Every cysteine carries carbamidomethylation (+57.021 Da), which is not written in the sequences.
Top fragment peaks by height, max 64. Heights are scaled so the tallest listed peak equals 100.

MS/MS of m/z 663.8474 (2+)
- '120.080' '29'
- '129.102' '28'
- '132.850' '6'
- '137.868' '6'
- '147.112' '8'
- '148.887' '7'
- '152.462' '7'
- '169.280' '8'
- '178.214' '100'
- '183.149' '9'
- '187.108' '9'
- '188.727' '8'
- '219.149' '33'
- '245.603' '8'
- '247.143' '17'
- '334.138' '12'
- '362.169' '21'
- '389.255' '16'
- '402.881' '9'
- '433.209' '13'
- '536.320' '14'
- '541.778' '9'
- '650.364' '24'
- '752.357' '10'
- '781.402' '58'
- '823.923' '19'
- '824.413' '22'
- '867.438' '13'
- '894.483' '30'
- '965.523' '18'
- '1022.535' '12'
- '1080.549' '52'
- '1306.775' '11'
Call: VFDAIMNFK[GG]K, very strong
Mods: a diglycine remnant of ubiquitin on K9
Theoretical neutral mass: 1325.6802 Da
Precursor mass error: +0.0 ppm
Cleavages seen: 8 of 9
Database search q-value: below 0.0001
Source protein: Elongation factor 2 (EEF2, P13639)
Species: Homo sapiens
Residues whose order the peaks leave open: V1-F2
Peak assignments:
mz,ion
147.112,y1
389.255,y2
536.320,y3
650.364,y4
781.402,y5
894.483,y6
965.523,y7
1080.549,y8
247.143,b2
362.169,b3
433.209,b4
129.102,y1-H2O
219.149,a2
334.138,internal FDA
120.080,imm F

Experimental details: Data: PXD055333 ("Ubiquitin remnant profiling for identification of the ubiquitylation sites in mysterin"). The biological material was derived from Homo sapiens. Recorded for this sample: strain: HEK293T; material: cells; genotype: mysterin RING finger mutant (H4014N) overexpression; extract: K-ε-GG ubiquitin remnant peptide enrichment. Proteolysis: trypsin. Instrument and fragmentation method: Orbitrap Fusion Lumos, HCD.